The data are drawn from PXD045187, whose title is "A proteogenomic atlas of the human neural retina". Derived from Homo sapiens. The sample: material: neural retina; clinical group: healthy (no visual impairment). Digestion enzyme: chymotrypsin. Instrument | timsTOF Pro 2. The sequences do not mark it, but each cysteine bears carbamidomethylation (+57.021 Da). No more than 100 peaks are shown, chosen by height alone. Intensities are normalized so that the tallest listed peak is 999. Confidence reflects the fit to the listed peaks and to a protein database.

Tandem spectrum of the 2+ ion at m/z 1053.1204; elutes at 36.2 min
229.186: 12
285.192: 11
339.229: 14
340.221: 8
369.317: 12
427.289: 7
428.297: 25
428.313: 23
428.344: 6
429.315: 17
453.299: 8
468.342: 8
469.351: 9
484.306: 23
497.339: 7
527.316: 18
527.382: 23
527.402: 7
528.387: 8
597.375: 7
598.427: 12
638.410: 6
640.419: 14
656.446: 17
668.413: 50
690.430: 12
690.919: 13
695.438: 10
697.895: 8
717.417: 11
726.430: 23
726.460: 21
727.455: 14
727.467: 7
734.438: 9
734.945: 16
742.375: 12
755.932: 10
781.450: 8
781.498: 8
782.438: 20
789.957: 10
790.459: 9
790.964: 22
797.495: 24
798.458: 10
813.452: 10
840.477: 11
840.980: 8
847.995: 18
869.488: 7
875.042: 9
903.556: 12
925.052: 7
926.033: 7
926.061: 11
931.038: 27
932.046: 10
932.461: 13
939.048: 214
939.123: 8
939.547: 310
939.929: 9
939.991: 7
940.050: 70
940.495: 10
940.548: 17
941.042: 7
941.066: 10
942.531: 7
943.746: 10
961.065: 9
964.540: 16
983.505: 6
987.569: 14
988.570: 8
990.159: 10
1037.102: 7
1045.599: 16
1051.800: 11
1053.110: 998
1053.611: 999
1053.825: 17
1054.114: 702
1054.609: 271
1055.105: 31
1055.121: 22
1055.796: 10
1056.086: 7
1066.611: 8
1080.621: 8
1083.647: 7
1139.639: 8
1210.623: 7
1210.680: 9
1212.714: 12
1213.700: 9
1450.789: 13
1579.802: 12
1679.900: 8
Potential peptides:
1. ALAIVEALNGKEVAAQVKAPL (99%)
PTMs: none; Elemental formula: C95H165N25O28; Calculated mass: 2104.2256 Da; Share of listed intensity explained: 19%; Bond coverage: 14 of 20; Organism: Homo sapiens; Observed mass: 2104.226 Da; Residues whose order the peaks leave open: A1-L2, A3-E6, G10-K11, E12-V13
Annotated peaks:
428.297 → y4+
597.375 → b6+
638.410 → y6-NH3+
668.413 → b7+
690.430 → b14++
717.417 → b15-NH3++
726.460 → y7+
727.455 → y7+ iso1
727.467 → y7+ iso1
781.450 → b16-NH3++
781.498 → b8+
789.957 → b16++
790.459 → b16++ iso1
797.495 → y8+
903.556 → b18++
939.048 → b19++
939.547 → b19++ iso1
940.050 → b19++ iso2
940.548 → b19++ iso3
961.065 → y19++
987.569 → b20++
1080.621 → b11+
1210.680 → y12+
1450.789 → b15+